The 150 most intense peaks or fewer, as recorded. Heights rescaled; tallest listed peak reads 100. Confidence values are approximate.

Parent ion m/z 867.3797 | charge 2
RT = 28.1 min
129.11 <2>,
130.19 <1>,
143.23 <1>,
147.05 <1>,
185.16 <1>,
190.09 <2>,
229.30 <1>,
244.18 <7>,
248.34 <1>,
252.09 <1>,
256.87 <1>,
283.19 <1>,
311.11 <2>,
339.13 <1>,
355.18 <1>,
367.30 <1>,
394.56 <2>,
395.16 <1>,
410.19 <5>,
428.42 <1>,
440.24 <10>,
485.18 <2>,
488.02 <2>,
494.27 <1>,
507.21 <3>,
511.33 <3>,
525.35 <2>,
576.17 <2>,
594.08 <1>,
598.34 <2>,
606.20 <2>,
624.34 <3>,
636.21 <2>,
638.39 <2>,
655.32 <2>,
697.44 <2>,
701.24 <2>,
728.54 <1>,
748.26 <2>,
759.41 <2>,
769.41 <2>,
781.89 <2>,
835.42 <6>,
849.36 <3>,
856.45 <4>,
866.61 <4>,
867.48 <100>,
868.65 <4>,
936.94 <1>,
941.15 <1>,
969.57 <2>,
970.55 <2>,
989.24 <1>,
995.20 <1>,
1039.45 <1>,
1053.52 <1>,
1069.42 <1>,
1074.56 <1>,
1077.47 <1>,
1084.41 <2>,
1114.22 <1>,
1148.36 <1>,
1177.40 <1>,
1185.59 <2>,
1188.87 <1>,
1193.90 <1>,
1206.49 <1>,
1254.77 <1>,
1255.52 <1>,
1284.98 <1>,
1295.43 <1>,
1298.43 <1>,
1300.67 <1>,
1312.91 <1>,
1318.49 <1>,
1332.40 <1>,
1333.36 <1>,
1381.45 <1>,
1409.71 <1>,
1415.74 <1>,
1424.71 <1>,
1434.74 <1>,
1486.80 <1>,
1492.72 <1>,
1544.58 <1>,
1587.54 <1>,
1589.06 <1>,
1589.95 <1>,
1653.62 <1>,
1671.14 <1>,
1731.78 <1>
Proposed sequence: [Acetyl]-M[Oxidation]EDDTDLPPERETK
Conf.: 0.90
Mods: acetylation on the N-terminus and oxidation on M1
Calculated monoisotopic mass: 1732.7462 Da
Error: -0.8 ppm
Explained intensity: 9%
Neutral mass: 1732.745 Da
Order not fixed by the main ion series: P9-E12
Identified fragments: 129.11 is y1-H2O; 147.05 is y1; 190.09 is b1; 248.34 is y2; 759.41 is y6; 856.45 is y7; 969.57 is y8; 970.55 is y8+i; 1084.41 is y9; 1185.59 is y10; 1300.67 is y11; 1415.74 is y12; 1486.80 is b12; 1544.58 is y13; 1587.54 is b13

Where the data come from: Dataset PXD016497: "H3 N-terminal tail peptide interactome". The biological material was derived from Xenopus laevis. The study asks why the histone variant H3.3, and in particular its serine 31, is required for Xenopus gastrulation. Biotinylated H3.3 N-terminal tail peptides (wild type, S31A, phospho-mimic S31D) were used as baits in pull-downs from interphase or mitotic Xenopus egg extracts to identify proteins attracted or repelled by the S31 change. Sample details: material: egg extract; extract: biotinylated H3.3 N-terminal tail peptide pull-down, streptavidin beads. Proteolysis: trypsin. The fragmentation method was HCD, and the measurements were made on Orbitrap Fusion. Fragment m/z values are accurate only to about 0.5.